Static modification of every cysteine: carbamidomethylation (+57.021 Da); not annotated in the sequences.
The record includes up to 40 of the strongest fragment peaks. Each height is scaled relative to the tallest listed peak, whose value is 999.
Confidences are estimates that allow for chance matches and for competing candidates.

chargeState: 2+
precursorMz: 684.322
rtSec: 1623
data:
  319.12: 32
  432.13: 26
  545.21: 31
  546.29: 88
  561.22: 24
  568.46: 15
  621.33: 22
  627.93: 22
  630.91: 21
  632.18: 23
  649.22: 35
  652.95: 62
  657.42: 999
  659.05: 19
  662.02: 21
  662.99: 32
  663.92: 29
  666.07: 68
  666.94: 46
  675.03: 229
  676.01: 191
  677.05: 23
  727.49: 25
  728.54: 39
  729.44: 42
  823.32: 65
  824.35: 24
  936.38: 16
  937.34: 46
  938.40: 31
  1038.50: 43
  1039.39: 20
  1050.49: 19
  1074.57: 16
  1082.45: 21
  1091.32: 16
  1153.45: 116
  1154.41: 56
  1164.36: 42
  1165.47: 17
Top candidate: LTDTNFDEIDGK (firm)
Calculated mass: 1366.6252 Da
Matched intensity: 31%
Bonds covered: 9 of 11
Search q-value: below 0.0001
Residues whose order the peaks leave open: F6-D7, G11-K12
Ion assignments: 675.03 [precursor-H2O^2], 1153.45 [y10], 823.32 [y7], 1154.41 [y10 M+1], 937.34 [y8], 1038.50 [y9], 1164.36 [b10], 319.12 [y3], 938.40 [y8 M+1], 545.21 [b5], 432.13 [y4], 561.22 [y5], 824.35 [y7 M+1], 627.93 [y11^2], 1039.39 [y9 M+1], 1165.47 [b10 M+1], 936.38 [b8]

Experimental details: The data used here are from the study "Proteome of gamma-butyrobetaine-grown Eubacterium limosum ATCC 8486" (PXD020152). The sample analysed here came from Eubacterium limosum. Sample conditions: strain: ATCC 8486; genome: CP019962.1; material: cells; treatment: gamma-butyrobetaine as growth substrate; dose: 50 mM; medium: defined anaerobic low salt medium. Cleavage enzyme: trypsin. MS/MS acquired on Orbitrap Fusion. Fragments were measured at unit resolution, so match them within 0.5 m/z.